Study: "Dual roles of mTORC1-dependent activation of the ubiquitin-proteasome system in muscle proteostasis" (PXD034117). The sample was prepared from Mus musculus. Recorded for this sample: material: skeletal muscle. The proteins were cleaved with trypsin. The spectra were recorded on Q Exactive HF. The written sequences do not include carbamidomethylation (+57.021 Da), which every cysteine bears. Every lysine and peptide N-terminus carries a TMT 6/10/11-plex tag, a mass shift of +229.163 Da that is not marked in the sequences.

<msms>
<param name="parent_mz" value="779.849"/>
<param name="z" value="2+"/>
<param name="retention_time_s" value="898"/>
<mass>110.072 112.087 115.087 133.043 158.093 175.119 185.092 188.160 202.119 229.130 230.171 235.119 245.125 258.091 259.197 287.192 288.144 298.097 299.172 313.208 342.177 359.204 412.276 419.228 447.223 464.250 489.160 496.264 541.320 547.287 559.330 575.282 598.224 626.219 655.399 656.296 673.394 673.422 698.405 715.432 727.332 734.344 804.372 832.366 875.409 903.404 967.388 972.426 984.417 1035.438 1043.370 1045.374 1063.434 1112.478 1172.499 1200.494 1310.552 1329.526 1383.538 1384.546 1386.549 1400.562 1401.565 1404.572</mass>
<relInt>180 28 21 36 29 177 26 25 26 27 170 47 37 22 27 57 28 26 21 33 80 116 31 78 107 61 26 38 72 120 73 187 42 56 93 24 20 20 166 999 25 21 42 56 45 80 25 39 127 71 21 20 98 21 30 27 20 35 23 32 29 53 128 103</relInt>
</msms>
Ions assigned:
175.119	y1 +R
359.204	y3 +PS
496.264	y4 +H
656.296	y5 +C
727.332	y6 +A
984.417	y8 +PC
1112.478	y9 +Q
287.192	b1 +G
447.223	b2 +C
575.282	b3 +Q
832.366	b5 +PC
903.404	b6 +A
1063.434	b7 +C
1200.494	b8 +H
158.093	y1-NH3
245.125	y2-NH3
342.177	y3-NH3
967.388	y8-NH3
259.197	a1
419.228	a2
547.287	a3
804.372	a5
875.409	a6
1035.438	a7
1172.499	a8
489.160	internal-PCAC
626.219	internal-PCACH
110.072	immonium H
112.087	immonium R-NH3
133.043	immonium C(cam)
230.171	tag ion
Rank 1: GCQPCACHPSR
Confidence: firm
Chemical formula: C58[13C]4H100N21[15N]O19S3
Calculated mass: 1557.6802 Da
Intensity explained: 48%
Bond coverage: 8 of 10
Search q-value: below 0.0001
Precursor neutral mass: 1557.683 Da
Order not shown by the fragments: P4-C5, P9-S10